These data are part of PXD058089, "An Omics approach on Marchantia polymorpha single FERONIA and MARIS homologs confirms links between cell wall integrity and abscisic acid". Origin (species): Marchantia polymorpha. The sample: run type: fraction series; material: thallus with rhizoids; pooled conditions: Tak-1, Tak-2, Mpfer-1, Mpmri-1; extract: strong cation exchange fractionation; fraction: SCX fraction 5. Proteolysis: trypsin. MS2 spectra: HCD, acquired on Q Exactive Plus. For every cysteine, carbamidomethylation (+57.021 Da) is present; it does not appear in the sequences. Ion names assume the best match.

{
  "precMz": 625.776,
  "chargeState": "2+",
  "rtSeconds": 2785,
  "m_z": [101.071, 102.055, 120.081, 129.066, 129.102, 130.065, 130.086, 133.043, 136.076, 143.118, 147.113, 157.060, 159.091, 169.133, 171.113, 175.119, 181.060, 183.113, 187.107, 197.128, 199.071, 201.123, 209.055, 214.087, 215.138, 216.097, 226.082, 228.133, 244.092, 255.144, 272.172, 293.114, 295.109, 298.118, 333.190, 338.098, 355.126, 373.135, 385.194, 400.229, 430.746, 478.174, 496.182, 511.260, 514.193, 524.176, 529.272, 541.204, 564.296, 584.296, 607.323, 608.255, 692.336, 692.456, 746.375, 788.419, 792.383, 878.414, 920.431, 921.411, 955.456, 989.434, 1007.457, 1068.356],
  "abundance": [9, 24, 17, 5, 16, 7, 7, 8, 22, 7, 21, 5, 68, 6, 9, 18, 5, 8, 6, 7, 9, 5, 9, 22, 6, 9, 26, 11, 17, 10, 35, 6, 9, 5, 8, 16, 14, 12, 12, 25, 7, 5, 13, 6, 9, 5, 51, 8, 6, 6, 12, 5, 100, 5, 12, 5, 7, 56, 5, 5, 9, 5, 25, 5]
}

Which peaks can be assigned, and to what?
ion	m/z
y1	175.119
y2	272.172
y3	400.229
y4	529.272
y5	692.336
y6	878.414
y7	1007.457
b2	244.092
b3	373.135
y2-17	255.144
y4-18	511.260
b2-18	226.082
b3-18	355.126
b4-18	541.204
a1	102.055
a2	216.097
int(YE)	293.114
Q immonium	101.071
Y immonium	136.076
W immonium	159.091

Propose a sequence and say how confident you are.
ENEWYEQPR (99%)